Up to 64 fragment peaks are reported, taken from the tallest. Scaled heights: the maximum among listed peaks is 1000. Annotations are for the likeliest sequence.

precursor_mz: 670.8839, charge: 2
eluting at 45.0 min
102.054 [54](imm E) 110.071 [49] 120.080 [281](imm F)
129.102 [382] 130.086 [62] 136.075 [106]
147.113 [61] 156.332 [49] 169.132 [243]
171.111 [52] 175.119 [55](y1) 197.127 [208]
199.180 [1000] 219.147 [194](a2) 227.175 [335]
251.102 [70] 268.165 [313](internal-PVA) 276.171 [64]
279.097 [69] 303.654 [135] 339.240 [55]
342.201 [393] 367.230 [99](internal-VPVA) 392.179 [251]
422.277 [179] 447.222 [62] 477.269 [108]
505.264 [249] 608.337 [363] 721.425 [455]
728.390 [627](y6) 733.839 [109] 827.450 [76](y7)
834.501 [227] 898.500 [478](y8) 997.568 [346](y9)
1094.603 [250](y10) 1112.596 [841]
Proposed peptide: FVPVAVPDIVER
Match probability: 99%
Alternatives: none close
Modified residues: none | Elemental formula: C63H101N15O17 | Explained intensity: 31% | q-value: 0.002 | Precursor neutral mass: 1339.753 Da | Order not shown by the fragments: F1-V2, P7-E11
Likely also present: IIDYIIGEFKK, charge 2, m/z 669.89; its peaks: 147.113: y1, 227.175: b2, 342.201: b3, 422.277: y3, 505.264: b4, 608.337: y5, 721.425: y6, 834.501: y7, 1112.596: y9

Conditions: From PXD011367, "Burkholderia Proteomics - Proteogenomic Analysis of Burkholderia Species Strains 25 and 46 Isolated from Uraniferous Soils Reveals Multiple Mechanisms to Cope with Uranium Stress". The sample is from Burkholderia sp. H5.7(2011). Conditions of this sample: strain: SRS-46; genome: SAMN08567954; material: cells; treatment: untreated (no uranium); dose: 0 µM uranium; time: 1 day; medium: 4 M medium with 0.04% yeast extract. Protease for the digest: trypsin. The spectra were recorded on Q Exactive.